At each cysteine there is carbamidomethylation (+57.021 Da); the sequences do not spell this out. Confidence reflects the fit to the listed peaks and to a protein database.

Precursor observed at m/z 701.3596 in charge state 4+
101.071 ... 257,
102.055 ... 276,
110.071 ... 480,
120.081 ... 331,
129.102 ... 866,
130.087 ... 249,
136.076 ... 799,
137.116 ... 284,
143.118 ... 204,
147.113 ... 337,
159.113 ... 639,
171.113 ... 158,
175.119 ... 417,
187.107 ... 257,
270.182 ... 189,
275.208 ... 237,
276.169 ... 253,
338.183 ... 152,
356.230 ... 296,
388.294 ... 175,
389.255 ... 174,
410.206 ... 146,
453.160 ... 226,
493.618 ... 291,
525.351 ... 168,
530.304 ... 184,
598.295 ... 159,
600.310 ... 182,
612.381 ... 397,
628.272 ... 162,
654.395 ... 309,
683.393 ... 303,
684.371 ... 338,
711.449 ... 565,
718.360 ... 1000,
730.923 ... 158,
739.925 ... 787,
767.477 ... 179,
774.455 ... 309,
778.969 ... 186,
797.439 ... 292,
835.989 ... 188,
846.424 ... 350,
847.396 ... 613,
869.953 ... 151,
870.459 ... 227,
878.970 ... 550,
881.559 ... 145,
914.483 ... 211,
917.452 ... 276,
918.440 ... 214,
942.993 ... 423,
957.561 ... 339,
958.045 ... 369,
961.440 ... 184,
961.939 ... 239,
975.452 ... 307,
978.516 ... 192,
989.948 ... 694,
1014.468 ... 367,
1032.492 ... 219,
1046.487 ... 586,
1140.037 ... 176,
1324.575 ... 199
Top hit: IFRDGEEAGAYDGPRTADGIVSHLKK
Match probability: 99%
Modifications: none; Protein match: Protein disulfide-isomerase A3 (PDIA3, P30101); Residues: 105-130; Organism: Homo sapiens; Observed mass: 2801.409 Da; Residues whose order the peaks leave open: I1-E6, G13-D18
Peak assignments:
718.360  b6+
129.102  y1-H2O+
136.076  imm Y
739.925  y14++
989.948  b19++
159.113  int VS-CO
847.396  b7+
1046.487  b10+
711.449  y6+
878.970  y16++
110.071  imm H
942.993  y18++
612.381  y5+
147.113  y1+
120.081  imm F
975.452  b9+
356.230  y6++
797.439  y15++
493.618  y14+++
102.055  imm E
187.107  int VS
130.087  y1-NH3+
961.939  b18++ isotope
275.208  y2+
870.459  y16-NH3++
918.440  b8+
914.483  y17++
143.118  int GI-CO
1324.575  b12+
978.516  y19++
270.182  int GIV
961.440  b18++
388.294  y3+
525.351  y4+
598.295  int PRTADG
171.113  int GI
730.923  y14-H2O++
338.183  int SHL
869.953  y16-H2O++
881.559  y8+

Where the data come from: The sample originates from Homo sapiens. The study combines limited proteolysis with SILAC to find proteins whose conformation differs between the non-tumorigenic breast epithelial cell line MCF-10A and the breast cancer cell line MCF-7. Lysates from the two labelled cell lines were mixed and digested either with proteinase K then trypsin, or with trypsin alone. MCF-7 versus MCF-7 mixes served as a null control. The sample: strain: MCF-7; material: cell lysate; method: SILAC, Q Exactive; silac pair: MCF-7 vs MCF-7 control. The proteins underwent trypsin digestion. Ion dissociation was performed by HCD.